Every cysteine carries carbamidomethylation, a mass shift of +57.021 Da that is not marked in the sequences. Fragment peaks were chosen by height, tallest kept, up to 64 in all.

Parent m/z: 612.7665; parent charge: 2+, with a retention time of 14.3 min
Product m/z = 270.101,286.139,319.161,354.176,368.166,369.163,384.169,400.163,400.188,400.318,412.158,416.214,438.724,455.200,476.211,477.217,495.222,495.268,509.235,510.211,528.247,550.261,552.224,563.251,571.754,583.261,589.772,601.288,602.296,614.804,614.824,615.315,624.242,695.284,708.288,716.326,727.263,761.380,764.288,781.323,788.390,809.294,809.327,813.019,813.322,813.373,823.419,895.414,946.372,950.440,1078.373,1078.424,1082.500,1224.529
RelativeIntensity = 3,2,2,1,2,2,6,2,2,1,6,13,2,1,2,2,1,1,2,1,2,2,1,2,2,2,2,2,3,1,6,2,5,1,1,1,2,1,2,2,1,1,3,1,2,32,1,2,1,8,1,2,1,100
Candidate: [Gln->pyro-Glu]-QYHPDANPGDK
Confidence: high, 99%
Modified residues: cyclisation to pyroglutamate on the N-terminus | Formula: C53H73N15O19 | Precursor error: -1.9 ppm | Intensity explained: 74% | Backbone bonds with an ion: 8 of 10 | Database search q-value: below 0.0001 | From protein: DnaJ-class molecular chaperone (CCNA_02860, A0A0H3CBN0) | Taxon: Caulobacter vibrioides | Neutral mass: 1223.518 Da | Order taken from the database: Q1-Y2, G9-D10
Annotation: 1224.529 (precursor+), 813.373 (y8+), 416.214 (y4+), 950.440 (y9+), 412.158 (b3+), 384.169 (a3+), 624.242 (b5+), 809.327 (b7+), 1078.424 (b10+), 781.323 (a7+), 601.288 (y6+), 319.161 (y3+), 716.326 (y7+), 495.222 (int PDANP), 946.372 (b9-NH3+), 695.284 (b6+)

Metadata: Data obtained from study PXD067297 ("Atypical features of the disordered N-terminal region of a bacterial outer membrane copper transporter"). Derived from Caulobacter vibrioides NA1000. Sample details: strain: NA1000; medium: PYE. The digest was prepared with trypsin. Instrument: timsTOF Pro.